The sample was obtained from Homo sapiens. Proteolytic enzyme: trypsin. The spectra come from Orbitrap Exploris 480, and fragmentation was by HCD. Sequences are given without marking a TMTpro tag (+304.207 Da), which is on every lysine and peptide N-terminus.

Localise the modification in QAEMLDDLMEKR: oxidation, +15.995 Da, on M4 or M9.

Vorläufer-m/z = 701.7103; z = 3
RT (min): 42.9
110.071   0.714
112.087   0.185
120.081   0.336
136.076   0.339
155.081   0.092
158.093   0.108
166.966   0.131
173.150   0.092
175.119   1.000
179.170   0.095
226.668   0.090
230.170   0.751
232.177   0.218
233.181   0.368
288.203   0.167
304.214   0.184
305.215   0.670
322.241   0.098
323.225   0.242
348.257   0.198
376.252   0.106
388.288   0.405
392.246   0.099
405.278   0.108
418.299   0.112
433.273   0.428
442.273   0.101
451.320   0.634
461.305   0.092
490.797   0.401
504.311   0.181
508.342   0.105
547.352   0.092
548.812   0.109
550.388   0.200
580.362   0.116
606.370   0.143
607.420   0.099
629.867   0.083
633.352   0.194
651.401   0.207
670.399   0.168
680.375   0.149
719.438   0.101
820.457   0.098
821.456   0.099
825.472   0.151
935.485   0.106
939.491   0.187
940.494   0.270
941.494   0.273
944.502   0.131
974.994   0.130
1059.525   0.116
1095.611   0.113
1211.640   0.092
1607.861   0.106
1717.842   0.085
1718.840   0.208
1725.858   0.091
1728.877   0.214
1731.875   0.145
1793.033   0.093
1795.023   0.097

y5(2+) at 490.797 and y6 at 1095.611: consistent with M4, not with M9. Result: site M4, QAEM[Oxidation]LDDLMEKR.

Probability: 99%
Ion assignments: 175.119 is y1, 305.215 is intact tag, 433.273 is b1, 490.797 is y5(2+), 633.352 is b3, 112.087 is immonium R-NH3, 304.214 is y2(2+), 504.311 is b2, 680.375 is parent-CH4SO(3+), 944.502 is b6-CH4SO, 1059.525 is b7-CH4SO, 1095.611 is y6, 158.093 is y1-NH3, 405.278 is a1, 719.438 is y3-NH3, 607.420 is y2